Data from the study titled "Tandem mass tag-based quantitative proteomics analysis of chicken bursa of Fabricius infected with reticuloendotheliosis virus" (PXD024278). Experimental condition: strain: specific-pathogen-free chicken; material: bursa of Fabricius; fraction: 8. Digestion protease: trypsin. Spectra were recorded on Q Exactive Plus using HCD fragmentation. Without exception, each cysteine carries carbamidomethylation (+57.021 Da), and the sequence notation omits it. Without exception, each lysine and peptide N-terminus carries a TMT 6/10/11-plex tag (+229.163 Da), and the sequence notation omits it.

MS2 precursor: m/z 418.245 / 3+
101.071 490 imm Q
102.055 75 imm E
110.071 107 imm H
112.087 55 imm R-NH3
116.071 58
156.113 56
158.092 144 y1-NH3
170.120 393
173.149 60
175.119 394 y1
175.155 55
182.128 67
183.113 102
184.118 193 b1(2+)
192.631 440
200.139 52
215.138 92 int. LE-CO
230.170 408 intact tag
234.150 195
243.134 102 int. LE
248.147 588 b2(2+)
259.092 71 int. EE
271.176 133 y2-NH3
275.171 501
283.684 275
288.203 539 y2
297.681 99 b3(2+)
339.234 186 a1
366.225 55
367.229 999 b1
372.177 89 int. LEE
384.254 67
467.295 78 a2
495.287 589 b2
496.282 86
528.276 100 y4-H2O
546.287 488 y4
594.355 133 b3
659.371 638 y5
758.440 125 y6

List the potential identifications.
HQVLEELR (secure, 99%)

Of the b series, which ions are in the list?
b1, b2 and b3.

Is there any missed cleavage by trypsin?
It has none.